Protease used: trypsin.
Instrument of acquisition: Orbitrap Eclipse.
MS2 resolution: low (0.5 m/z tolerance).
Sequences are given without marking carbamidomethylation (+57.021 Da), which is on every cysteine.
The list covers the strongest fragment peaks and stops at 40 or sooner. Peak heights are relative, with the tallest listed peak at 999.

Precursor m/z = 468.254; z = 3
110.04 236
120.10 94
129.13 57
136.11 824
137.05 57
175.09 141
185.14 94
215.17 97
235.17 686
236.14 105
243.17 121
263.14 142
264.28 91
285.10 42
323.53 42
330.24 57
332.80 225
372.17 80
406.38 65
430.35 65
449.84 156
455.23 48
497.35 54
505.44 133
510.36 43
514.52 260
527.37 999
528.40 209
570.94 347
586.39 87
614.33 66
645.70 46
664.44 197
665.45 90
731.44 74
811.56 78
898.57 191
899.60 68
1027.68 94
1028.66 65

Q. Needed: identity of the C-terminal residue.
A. Residue: arginine (R).

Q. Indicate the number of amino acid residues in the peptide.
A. Number of residues: 12.

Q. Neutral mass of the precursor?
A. First m/z − 1.00728, then × 3: 1401.740 Da.

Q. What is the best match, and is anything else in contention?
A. {"YVIESFHPAAIR": "99%"}

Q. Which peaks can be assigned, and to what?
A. 175.09 y1, 430.35 y4, 527.37 y5, 664.44 y6, 332.80 y6++, 811.56 y7, 406.38 y7++, 898.57 y8, 449.84 y8++, 1027.68 y9, 514.52 y9++, 570.94 y10++, 263.14 b2, 510.36 y5-NH3, 235.17 a2, 505.44 b4 or y9-H2O++, 110.04 immonium H, 120.10 immonium F, 136.11 immonium Y, 528.40 y5 isotope, 665.45 y6 isotope, 899.60 y8 isotope, 1028.66 y9 isotope

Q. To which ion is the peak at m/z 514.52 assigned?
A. The peak at m/z 514.52 comes from y9++, that is, the last 9 residues (ESFHPAAIR), charge 2+.

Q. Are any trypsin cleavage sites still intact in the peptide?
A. No, none.